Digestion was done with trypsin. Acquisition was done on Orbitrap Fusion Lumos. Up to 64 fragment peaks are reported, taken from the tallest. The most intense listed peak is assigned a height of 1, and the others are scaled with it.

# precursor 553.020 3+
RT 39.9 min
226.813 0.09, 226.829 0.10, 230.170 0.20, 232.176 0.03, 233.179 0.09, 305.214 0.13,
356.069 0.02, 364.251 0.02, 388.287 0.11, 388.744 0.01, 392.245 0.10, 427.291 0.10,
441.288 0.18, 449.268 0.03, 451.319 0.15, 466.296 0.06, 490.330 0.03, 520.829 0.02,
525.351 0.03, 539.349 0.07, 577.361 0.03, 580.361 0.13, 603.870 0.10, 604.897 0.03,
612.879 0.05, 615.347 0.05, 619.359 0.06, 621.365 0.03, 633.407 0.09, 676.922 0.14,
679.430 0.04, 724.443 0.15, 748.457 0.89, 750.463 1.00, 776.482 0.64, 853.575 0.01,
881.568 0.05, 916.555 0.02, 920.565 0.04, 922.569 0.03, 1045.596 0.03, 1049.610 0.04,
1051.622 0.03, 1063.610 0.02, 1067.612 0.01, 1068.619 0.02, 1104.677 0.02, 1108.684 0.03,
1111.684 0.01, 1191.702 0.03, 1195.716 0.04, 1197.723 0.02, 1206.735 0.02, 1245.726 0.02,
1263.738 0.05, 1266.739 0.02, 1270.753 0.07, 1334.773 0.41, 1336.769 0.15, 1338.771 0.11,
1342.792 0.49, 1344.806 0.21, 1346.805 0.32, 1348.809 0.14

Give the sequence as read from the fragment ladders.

The precursor m/z of 553.020 at charge 3+ translates to a neutral mass of 1656.038 Da.

y series, read from the C-terminus, beginning at water plus a proton (19.018):
y1 451.319: +432.301 = K(+304.21)
y2 580.361: +129.042 = E
y3 679.430: +99.069 = V
y4 776.482: +97.052 = P
End of the y ladder to MH+: 880.56 = a gap of unknown composition

b ions, from the N-terminus, starting at a proton (1.007):
b1 392.245: +391.238 = S with the terminal +304.21
b2 449.268: +57.023 = G
b3 881.568: +432.300 = K(+304.21)
b 1206.735: +325.167 = a gap of unknown composition
Remainder from the last b ion to MH+ minus water: 432.30 = K(+304.21)

The peptide in the match is [TMTpro]-SGK[TMTpro]PVEK[TMTpro], at 1656.039 Da by calculation.

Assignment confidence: 0.99
Identified fragments:
776.48 → y4
441.29 → b3++
451.32 → y1
305.21 → intact tag
580.36 → y2
603.87 → b6++
392.25 → b1
633.41 → y6++
539.35 → b5++
881.57 → b3
679.43 → y3
449.27 → b2
604.90 → y5++
1206.74 → b6
364.25 → a1
388.74 → y4++
853.58 → a3